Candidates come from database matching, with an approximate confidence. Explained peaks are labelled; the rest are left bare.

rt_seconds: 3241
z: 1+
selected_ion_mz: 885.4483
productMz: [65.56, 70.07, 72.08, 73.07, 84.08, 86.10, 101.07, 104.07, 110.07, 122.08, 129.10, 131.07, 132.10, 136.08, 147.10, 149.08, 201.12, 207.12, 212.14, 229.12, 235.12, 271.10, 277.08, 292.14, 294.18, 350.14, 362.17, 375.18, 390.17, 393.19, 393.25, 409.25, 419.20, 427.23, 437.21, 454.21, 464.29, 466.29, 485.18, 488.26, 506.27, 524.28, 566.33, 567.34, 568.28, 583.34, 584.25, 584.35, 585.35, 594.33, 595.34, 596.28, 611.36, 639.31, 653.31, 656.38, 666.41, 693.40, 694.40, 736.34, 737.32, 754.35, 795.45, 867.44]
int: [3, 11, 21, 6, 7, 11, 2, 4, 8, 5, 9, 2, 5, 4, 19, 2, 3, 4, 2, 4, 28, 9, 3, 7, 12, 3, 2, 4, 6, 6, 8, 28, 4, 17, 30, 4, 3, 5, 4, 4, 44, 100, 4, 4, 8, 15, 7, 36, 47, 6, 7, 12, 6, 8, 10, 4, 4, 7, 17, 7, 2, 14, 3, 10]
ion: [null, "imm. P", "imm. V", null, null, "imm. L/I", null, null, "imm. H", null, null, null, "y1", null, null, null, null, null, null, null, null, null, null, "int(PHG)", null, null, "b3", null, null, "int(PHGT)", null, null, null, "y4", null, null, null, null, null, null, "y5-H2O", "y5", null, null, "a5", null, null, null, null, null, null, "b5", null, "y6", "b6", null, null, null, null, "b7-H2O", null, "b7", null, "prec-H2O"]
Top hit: VFDPHGTL, 0.99
PTMs: none; Mass error: +2.0 ppm; Explained intensity: 43%; Cleavages seen: 6 of 7; Protein: Structural maintenance of chromosomes protein 2 (SMC2, O95347); Precursor neutral mass: 884.441 Da; Residues the ladder does not order: V1-F2

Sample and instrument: Taxonomy: Homo sapiens. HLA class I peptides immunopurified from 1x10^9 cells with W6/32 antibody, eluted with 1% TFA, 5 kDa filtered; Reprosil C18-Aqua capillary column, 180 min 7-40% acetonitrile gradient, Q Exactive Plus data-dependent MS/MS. Proteolytic digestion was not part of the sample preparation. The experiment used HCD for fragmentation.